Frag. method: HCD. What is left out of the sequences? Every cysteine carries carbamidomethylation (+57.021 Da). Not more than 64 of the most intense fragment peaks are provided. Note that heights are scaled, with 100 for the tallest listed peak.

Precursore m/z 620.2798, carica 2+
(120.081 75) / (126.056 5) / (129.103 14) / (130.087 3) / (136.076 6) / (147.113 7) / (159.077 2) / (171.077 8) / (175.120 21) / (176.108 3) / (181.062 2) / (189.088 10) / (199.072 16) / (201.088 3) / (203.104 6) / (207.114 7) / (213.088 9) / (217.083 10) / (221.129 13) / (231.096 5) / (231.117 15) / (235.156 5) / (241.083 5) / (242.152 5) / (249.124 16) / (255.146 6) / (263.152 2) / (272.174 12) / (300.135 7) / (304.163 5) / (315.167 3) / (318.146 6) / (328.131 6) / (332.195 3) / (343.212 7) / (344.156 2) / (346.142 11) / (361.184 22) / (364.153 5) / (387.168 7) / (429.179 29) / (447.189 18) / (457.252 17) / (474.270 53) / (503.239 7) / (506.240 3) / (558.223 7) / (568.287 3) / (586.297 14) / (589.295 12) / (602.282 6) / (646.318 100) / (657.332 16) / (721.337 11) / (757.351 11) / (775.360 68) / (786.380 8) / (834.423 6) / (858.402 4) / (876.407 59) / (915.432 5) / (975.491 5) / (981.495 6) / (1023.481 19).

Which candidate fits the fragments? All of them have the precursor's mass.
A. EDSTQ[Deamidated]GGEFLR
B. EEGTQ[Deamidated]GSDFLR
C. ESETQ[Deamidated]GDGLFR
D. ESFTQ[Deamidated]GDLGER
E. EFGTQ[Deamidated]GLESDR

D (ESFTQ[Deamidated]GDLGER). The b and y ions that match come to 1 for A, 1 for B, 4 for C, 11 for D and 1 for E.

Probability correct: 99%
Identified fragments:
- 175.12: y1
- 304.16: y2
- 361.18: y3
- 474.27: y4
- 589.30: y5
- 646.32: y6
- 775.36: y7
- 876.41: y8
- 1023.48: y9
- 217.08: b2
- 364.15: b3
- 344.16: y3-NH3
- 757.35: y7-H2O
- 858.40: y8-H2O
- 503.24: y9-H2O++
- 199.07: b2-H2O
- 346.14: b3-H2O
- 447.19: b4-H2O
- 189.09: a2
- 221.13: internal FT-CO
- 249.12: internal FT
- 120.08: Imm-F